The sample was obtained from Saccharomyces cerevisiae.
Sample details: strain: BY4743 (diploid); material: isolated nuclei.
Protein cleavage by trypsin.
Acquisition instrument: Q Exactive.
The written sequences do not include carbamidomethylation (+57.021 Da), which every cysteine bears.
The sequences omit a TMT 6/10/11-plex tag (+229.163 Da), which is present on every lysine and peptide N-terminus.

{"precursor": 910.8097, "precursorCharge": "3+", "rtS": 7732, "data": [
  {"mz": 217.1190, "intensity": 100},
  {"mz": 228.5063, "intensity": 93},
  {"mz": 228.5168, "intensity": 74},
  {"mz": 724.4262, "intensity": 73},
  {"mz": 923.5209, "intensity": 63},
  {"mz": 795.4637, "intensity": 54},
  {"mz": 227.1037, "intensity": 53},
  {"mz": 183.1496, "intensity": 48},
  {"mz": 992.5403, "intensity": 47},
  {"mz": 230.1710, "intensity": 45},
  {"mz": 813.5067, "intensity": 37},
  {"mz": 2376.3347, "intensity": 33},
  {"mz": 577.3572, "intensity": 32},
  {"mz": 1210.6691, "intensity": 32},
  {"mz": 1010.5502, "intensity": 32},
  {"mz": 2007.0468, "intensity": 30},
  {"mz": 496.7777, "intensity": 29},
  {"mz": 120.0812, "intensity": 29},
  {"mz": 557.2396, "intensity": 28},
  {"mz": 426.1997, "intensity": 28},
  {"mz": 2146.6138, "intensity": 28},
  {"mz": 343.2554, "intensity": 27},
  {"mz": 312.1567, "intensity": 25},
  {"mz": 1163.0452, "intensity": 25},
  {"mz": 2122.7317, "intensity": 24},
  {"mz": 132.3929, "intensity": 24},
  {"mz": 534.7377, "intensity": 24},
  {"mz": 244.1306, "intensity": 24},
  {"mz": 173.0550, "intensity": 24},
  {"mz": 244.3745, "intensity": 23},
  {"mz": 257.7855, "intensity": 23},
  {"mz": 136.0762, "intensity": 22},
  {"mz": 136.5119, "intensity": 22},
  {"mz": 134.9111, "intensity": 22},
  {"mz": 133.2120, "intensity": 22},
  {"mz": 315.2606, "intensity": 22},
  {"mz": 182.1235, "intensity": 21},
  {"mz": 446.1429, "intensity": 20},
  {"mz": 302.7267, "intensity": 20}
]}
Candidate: ISFFAQSLSTPIPEPLPVDNMPT, 0.90
Modified residues: only the fixed ones
Calculated monoisotopic mass: 2729.4189 Da
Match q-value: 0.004
Cleavage: one end was not made by the enzyme
Residues whose order the peaks leave open: S2-F3, L8-S9, T10-M21, P22-T23
Fragment assignments: [(217.1190, "y2+"), (724.4262, "b4+"), (923.5209, "b6+"), (795.4637, "b5+"), (992.5403, "b7-H2O+"), (230.1710, "cleaved tag"), (577.3572, "b3+"), (1210.6691, "b9+"), (1010.5502, "b7+"), (120.0812, "immonium F"), (557.2396, "int. PVDNM"), (426.1997, "int. PVDN"), (343.2554, "b1+"), (312.1567, "int. PVD"), (315.2606, "a1+")]